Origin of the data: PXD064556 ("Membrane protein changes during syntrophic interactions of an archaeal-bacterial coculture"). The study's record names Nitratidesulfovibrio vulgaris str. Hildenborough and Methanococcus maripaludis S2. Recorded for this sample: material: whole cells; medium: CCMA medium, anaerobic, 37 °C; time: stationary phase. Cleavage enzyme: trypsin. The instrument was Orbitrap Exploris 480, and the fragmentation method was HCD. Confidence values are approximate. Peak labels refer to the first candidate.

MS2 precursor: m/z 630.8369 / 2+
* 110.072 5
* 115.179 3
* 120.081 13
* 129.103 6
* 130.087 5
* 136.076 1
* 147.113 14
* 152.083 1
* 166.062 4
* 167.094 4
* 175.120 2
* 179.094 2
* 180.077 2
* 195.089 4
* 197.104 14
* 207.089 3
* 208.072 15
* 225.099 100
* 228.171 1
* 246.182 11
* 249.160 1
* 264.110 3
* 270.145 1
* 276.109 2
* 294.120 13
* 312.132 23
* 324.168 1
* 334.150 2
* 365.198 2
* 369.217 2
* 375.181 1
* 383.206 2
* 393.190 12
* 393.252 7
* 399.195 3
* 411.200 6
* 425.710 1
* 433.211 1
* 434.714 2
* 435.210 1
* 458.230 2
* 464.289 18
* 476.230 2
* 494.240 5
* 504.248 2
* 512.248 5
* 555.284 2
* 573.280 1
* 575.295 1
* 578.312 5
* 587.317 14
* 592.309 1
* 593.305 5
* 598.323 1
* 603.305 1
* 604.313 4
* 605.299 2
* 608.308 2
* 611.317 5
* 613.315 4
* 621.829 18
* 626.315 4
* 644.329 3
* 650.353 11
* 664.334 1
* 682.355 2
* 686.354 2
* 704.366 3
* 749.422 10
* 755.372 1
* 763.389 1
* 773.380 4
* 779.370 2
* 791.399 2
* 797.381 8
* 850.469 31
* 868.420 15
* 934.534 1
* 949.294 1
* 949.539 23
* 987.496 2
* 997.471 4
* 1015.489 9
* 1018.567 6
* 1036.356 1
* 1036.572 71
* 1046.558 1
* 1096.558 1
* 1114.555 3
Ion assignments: 147.113 is y1+ +K | 246.182 is y2+ +V | 393.252 is y3+ +F | 464.289 is y4+ +A | 650.353 is y6+ +AD | 749.422 is y7+ +V | 850.469 is y8+ +T | 949.539 is y9+ +V | 1036.572 is y10+ +S | 587.317 is y11++ +H | 225.099 is b2+ +SH | 312.132 is b3+ +S | 411.200 is b4+ +V | 512.248 is b5+ +T | 611.317 is b6+ +V | 682.355 is b7+ +A | 797.381 is b8+ +D | 399.195 is b8++ | 868.420 is b9+ +A | 434.714 is b9++ | 1015.489 is b10+ +F | 1114.555 is b11+ +V | 129.103 is y1-H2O+ | 130.087 is y1-NH3+ | 228.171 is y2-H2O+ | 1018.567 is y10-H2O+ | 578.312 is y11-H2O++ | 207.089 is b2-H2O+ | 294.120 is b3-H2O+ | 393.190 is b4-H2O+ | 494.240 is b5-H2O+ | 593.305 is b6-H2O+ | 779.370 is b8-H2O+ | 425.710 is b9-H2O++ | 997.471 is b10-H2O+ | 197.104 is a2+ | 383.206 is a4+ | 987.496 is a10+ | 621.829 is precursor-H2O++ | 324.168 is int HSV | 433.211 is int DAFV | 110.072 is Imm-H | 120.081 is Imm-F
Best hit: SHSVTVADAFVK
Assignment confidence: 99%
Modifications: none | Formula: C56H89N15O18 | Intensity explained: 83% | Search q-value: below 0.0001 | Protein: FMN-dependent NADH:quinone oxidoreductase (azoR, Q728Q5) | Protein positions: 16-27 | Neutral mass: 1259.659 Da | Stretches of unproven order: none